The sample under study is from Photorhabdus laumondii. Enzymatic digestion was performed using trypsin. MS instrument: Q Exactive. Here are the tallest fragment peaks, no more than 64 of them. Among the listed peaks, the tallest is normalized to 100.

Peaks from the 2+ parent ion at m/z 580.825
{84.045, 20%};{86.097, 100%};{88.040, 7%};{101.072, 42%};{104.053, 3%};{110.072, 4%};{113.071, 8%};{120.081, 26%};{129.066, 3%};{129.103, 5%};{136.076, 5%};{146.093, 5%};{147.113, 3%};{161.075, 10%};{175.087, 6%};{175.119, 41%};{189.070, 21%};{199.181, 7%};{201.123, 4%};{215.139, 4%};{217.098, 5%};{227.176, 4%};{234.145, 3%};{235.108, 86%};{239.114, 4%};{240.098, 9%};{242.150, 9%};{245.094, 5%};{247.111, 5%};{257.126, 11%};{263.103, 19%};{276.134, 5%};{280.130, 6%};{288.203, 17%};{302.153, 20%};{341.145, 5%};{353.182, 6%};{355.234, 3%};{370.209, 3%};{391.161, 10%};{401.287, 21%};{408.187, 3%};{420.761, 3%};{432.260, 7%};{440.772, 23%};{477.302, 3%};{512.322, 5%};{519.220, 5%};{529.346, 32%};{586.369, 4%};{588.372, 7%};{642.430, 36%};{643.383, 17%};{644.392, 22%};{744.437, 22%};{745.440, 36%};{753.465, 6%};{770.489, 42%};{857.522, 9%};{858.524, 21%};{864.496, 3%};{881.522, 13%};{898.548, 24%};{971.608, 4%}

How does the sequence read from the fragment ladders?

The precursor has m/z 580.825 and charge 2+, which gives a neutral mass of 1159.635 Da.

Stepping through the y ions from the C-terminus, beginning from water plus a proton (19.018):
y1 175.119: +156.101 = R
y2 288.203: +113.084 = L/I
y3 401.287: +113.084 = L/I
y4 529.346: +128.059 = Q
y5 642.430: +113.084 = L/I
y6 770.489: +128.059 = Q
y7 898.548: +128.059 = Q
Step from the final y ion to the whole peptide (MH+): 262.09 = a gap, perhaps D + F, or M + M

b series, read from the N-terminus, starting from a proton (1.007):
b2 263.103: +262.096 = a gap, perhaps D + F, or M + M
b3 391.161: +128.058 = Q
b4 519.220: +128.059 = Q

Combined: <262.096>QQLQLLR. These steps give only the mass of each gap. Mass does not tell L from I, so L stands for either.

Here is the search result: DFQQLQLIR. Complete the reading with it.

DF accounts for the 262.096 gap (calc. 262.095).
The whole peptide comes to 1159.635 Da, against 1159.635 measured.

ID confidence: 99%
Annotated peaks:
* 175.12 = y1+
* 288.20 = y2+
* 401.29 = y3+
* 529.35 = y4+
* 642.43 = y5+
* 770.49 = y6+
* 898.55 = y7+
* 263.10 = b2+
* 391.16 = b3+
* 519.22 = b4+
* 512.32 = y4-NH3+
* 753.47 = y6-NH3+
* 881.52 = y7-NH3+
* 245.09 = b2-H2O+
* 88.04 = a1+
* 235.11 = a2+
* 199.18 = internal LI-CO
* 227.18 = internal LI
* 242.15 = internal QL
* 257.13 = internal QQ
* 276.13 = internal FQ
* 355.23 = internal LQL
* 370.21 = internal QQL
* 84.05 = Imm-Q-NH3
* 86.10 = Imm-L/I
* 101.07 = Imm-Q
* 120.08 = Imm-F